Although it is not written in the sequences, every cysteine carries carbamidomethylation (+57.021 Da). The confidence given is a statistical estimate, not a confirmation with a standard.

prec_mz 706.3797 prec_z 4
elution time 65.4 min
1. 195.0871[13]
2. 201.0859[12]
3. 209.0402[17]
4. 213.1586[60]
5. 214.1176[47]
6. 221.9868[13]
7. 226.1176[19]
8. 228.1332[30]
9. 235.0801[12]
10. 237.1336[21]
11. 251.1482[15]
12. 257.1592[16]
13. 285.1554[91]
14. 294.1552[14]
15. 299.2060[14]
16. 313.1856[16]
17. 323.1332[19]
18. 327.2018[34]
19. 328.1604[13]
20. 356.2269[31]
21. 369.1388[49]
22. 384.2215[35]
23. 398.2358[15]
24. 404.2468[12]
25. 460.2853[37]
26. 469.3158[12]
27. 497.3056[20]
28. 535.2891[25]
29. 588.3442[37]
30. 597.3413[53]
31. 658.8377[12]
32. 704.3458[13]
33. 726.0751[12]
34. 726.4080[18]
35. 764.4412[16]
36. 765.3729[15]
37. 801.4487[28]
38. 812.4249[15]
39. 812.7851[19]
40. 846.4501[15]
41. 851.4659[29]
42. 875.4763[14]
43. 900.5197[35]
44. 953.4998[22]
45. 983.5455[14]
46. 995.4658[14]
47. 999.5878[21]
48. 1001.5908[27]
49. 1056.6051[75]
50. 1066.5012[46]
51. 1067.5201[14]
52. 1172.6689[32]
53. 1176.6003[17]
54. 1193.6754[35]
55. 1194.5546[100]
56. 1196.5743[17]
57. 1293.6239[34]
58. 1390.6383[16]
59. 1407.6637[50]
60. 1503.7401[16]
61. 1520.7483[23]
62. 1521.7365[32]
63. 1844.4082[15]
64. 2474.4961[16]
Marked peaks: 460.2853 y4 | 588.3442 y5 +Q | 801.4487 y7 +NV | 900.5197 y8 +V | 999.5878 y9 +V | 1056.6051 y10 +G | 1193.6754 y11 +H | 597.3413 y11²⁺ | 726.0751 y20³⁺ | 812.7851 y22³⁺ +FL | 201.0859 b2 +EA | 257.1592 y2-NH3 | 356.2269 y3-NH3 | 369.1388 b4-H2O | 294.1552 HGV internal | 313.1856 VVN internal | 726.4080 y20³⁺+i
Assignment: EAADFLGPRPVPEHLHGVVNVQSVVR, 0.90
Modifications: none; Chemical formula: C126H200N38O36; Bonds covered: 10 of 25; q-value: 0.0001; Species: Nitrospira moscoviensis; Neutral mass: 2821.490 Da; Residues the ladder does not order: E1-A2, A3-D4, F5-L6, G7-L15, N20-V21, S23-R26
Further peaks fit a co-eluting peptide: IVGGVAVINVGAATETEMKEK, 3+, precursor 706.05. Ions: 213.1586 b2 | 327.2018 b4 | 404.2468 y3 | 497.3056 b6 | 535.2891 y4 | 765.3729 y6 | 995.4658 y8 | 1066.5012 y9 | 1194.5546 y11 | 1293.6239 y12 | 1407.6637 y13 | 1520.7483 y14

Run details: The biological material was derived from Nitrospira moscoviensis. Sample conditions: run type: fraction series; strain: M-1; genome: NZ_CP011801.1; material: cells; medium: NOB mineral salts medium with nitrite; setting: membrane bioreactor, steady state; extract: soluble protein fraction, high pH reversed-phase fractionated; fraction: high pH fraction 7. The proteins were cleaved with trypsin. Analysis was carried out on Q Exactive.